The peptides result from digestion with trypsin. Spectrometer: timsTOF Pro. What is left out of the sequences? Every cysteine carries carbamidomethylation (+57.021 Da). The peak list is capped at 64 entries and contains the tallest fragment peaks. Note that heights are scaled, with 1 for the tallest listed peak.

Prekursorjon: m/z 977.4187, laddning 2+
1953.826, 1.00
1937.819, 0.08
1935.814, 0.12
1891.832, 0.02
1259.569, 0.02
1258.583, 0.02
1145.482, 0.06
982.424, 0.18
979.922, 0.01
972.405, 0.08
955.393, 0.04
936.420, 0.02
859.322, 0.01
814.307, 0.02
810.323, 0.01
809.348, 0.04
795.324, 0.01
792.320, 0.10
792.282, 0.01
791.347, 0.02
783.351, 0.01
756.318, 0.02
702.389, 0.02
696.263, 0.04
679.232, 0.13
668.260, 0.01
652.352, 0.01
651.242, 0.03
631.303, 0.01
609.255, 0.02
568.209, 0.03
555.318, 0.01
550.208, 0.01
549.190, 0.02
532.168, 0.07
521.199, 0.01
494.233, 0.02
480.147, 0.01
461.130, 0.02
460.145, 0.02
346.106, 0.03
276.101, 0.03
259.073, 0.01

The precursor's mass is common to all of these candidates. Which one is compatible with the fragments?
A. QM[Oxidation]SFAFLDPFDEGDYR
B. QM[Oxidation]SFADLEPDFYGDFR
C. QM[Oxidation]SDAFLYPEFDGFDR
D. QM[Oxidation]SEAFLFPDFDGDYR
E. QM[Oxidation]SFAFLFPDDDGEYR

QM[Oxidation]SDAFLYPEFDGFDR, listed as C.

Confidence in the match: near certain, 99%
Peak annotations:
| m/z | ion |
|---|---|
| 259.07 | b2-NH3 |
| 276.10 | b2 |
| 346.11 | b3-NH3 |
| 460.15 | b4-H2O |
| 461.13 | b4-NH3 |
| 494.23 | y4 |
| 521.20 | a5 |
| 532.17 | b5-NH3 |
| 549.19 | b5 |
| 609.26 | y5 |
| 679.23 | b6-NH3 |
| 696.26 | b6 |
| 756.32 | y6 |
| 791.35 | b7-H2O |
| 792.32 | b7-NH3 |
| 809.35 | b7 |
| 955.39 | b8-NH3 |
| 972.41 | b8 |
| 982.42 | y8 |
| 1145.48 | y9 |
| 1258.58 | y10 |
| 1953.83 | parent |